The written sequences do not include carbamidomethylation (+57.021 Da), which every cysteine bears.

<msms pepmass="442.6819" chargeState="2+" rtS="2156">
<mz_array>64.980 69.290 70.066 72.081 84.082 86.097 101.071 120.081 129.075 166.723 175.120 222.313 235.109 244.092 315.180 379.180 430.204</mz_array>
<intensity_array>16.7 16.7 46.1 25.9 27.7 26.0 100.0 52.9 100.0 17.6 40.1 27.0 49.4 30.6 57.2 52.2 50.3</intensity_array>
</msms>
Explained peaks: 175.12 is y1, 379.18 is y3, 244.09 is b3, 315.18 is y3-64, 430.20 is y4-64, 101.07 is a2, 120.08 is F immonium
Suggested sequence: GADFDGM(+15.99)R (90%)
PTMs: oxidation on M7
Formula: C35H53N11O14S
Monoisotopic mass: 883.3494 Da
Mass error: -0.2 ppm
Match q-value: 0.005
From protein: 4-hydroxy-tetrahydrodipicolinate reductase (dapB, Q04JJ1)
Species: Streptococcus pneumoniae
Measured neutral mass: 883.349 Da
Residues whose order the peaks leave open: G1-D3, F4-D5, G6-M7

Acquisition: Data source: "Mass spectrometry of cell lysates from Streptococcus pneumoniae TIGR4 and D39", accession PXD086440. Organisms in this study: Streptococcus pneumoniae TIGR4 and Streptococcus pneumoniae D39. Digestion enzyme: trypsin. For these measurements the instrument was Q Exactive HF.